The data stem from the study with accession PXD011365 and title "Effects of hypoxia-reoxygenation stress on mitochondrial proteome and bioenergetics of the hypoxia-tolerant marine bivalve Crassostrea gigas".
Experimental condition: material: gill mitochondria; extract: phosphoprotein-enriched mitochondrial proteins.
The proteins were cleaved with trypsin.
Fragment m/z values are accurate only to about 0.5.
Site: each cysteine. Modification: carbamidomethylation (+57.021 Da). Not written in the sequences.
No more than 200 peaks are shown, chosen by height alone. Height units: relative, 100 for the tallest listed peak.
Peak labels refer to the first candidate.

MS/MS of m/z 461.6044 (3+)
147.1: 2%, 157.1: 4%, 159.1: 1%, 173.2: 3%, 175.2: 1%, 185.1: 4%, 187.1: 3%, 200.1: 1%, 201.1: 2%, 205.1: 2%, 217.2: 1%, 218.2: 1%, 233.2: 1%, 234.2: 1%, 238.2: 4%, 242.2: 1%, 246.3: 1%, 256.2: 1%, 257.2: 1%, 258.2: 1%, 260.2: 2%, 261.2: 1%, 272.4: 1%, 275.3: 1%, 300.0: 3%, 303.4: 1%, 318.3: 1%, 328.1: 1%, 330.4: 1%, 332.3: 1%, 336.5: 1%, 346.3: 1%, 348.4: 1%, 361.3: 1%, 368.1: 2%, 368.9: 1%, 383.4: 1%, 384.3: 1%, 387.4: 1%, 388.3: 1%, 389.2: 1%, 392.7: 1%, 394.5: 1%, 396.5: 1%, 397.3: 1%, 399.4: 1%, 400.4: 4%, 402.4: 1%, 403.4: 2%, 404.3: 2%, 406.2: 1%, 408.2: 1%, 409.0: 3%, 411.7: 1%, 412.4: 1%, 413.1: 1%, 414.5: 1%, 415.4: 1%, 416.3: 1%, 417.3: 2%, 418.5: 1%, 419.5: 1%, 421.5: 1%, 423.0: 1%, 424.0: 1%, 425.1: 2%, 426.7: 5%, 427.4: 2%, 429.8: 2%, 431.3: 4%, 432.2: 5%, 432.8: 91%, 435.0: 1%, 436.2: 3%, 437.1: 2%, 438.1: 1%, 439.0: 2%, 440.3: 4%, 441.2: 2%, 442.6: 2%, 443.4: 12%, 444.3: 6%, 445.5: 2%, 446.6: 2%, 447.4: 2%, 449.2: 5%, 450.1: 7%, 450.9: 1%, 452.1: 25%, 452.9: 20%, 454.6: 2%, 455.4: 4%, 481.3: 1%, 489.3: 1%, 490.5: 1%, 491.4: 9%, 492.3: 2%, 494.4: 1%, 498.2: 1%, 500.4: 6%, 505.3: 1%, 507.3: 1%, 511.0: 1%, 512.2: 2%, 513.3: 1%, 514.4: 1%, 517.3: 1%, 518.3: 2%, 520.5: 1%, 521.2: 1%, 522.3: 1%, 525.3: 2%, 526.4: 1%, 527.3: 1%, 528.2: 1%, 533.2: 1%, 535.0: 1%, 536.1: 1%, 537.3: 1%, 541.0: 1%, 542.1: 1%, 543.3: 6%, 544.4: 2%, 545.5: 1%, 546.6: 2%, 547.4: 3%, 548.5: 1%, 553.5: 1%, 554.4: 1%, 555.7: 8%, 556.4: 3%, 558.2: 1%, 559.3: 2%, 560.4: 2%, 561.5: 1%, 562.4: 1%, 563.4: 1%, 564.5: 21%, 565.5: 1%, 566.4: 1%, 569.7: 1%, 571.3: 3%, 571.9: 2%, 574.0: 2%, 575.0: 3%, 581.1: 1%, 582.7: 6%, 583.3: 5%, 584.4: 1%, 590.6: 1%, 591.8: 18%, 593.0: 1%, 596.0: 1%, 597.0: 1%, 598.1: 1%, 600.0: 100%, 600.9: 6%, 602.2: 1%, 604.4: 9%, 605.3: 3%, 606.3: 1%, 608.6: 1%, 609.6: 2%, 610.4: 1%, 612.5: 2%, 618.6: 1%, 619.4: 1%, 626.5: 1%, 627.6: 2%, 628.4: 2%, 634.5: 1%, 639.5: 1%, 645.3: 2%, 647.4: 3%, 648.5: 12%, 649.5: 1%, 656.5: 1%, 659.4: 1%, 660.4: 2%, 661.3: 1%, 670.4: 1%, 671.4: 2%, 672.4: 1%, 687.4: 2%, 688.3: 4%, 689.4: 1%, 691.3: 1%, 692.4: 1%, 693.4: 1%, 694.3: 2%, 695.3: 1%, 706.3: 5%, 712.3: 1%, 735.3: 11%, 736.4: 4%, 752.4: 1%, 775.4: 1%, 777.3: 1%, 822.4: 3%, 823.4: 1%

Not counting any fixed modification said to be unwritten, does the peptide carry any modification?
No reportable modification.

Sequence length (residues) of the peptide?
Number of residues: 13.

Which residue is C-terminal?
Lysine, symbol K.

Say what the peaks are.
543.3: y5
671.4: y6 +K
436.2: y8++ +SI
500.4: y9++ +Q
564.5: y10++ +Q
600.0: y11++ +A
648.5: y12++ +P
432.8: y12+++
185.1: b2 +SP
525.3: y5-H2O
491.4: y9-H2O++
238.2: b3-H2O
157.1: a2
555.7: y10-H2O++ or y10-NH3++
526.4: y5-H2O isotope
544.4: y5 isotope
672.4: y6 isotope

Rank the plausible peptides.
SPAQQSIKPSVIK [confident, 99%]

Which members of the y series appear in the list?
y5, y6, y8, y9, y10, y11 and y12.

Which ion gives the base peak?
Peak m/z 600.0 -> y11++: the last 11 residues (AQQSIKPSVIK), charge 2+.

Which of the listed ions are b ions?
b2.

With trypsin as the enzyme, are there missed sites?
No.